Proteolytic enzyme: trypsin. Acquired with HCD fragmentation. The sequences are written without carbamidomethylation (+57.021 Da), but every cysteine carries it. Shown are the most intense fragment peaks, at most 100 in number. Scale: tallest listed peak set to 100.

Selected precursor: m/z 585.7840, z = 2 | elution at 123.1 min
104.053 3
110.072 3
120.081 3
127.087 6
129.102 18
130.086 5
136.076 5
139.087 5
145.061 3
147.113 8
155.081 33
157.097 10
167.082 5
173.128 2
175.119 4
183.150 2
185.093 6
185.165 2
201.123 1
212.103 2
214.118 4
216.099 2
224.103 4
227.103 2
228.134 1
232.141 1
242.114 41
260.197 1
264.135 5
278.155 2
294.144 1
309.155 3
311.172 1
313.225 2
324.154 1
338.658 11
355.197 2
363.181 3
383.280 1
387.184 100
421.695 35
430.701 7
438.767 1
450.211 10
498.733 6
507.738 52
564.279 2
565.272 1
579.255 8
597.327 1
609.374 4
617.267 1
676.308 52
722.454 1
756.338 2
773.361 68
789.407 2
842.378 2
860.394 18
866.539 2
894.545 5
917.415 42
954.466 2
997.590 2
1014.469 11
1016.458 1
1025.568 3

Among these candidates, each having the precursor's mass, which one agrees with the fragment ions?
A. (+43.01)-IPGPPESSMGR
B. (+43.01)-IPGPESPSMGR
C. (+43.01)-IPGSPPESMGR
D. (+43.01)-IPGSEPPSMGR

Choice C, (+43.01)-IPGSPPESMGR. Match counts for b and y ions: 11 for A, 11 for B, 16 for C and 13 for D.

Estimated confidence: confident
Ions assigned:
* 387.184 = y7++
* 773.361 = y7
* 507.738 = y10++
* 676.308 = y6
* 917.415 = y9
* 242.114 = PGS internal
* 421.695 = y8-H2O++
* 155.081 = PG internal
* 860.394 = y8
* 129.102 = a1
* 338.658 = y6++
* 1014.469 = y10
* 450.211 = y4
* 157.097 = b1
* 579.255 = y5
* 430.701 = y8++
* 127.087 = PG-CO internal
* 498.733 = y10-H2O++
* 185.093 = SP internal
* 167.082 = SP-H2O internal
* 175.119 = y1
* 224.103 = PGS-H2O internal
* 104.053 = Imm-M
* 145.061 = GS internal
* 363.181 = y3
* 842.378 = y8-H2O
* 756.338 = y7-NH3
* 227.103 = PE internal
* 311.172 = b3
* 232.141 = y2
* 324.154 = PPE internal